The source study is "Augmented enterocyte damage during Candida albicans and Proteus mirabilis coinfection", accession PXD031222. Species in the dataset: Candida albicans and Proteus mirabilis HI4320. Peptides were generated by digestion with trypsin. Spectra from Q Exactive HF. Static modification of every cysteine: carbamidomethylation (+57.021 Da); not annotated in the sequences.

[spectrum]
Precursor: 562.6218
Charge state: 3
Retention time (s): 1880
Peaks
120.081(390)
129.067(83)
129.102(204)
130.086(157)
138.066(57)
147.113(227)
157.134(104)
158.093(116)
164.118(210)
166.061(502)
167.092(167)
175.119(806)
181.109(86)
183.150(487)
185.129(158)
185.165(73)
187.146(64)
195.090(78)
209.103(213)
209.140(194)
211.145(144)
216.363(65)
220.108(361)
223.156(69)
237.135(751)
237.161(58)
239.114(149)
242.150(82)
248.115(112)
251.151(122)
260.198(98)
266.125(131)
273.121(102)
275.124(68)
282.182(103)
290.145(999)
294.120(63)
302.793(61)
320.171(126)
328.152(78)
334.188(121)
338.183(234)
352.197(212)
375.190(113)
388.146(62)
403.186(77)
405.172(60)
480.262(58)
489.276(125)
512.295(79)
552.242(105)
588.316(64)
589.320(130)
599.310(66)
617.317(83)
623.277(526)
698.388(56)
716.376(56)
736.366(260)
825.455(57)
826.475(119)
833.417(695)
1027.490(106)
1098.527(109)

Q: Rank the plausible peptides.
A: VHTLHAGHPIAFDDR
Probability correct: 99%

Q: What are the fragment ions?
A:
ion	m/z
immonium F	120.08
internal-AG	129.07
internal-IA-CO	157.13
y1-NH3	158.09
internal-GH-CO	167.09
y1	175.12
internal-HA-CO	181.11
internal-PI-CO	183.15
internal-IA	185.13
internal-GH	195.09
internal-HA	209.10
a2	209.14
internal-PI	211.15
internal-LH-CO	223.16
b2	237.14
internal-HT	239.11
internal-LH	251.15
internal-HAG	266.13
y2-NH3	273.12
internal-PIA	282.18
y2	290.15
b3-H2O	320.17
internal-HTL-H2O	334.19
b3	338.18
internal-HTL	352.20
y3-NH3	388.15
internal-HAGH	403.19
y3	405.17
y4	552.24
b5	588.32
y5	623.28
b7	716.38
y6	736.37
y7	833.42
y9	1027.49
y10	1098.53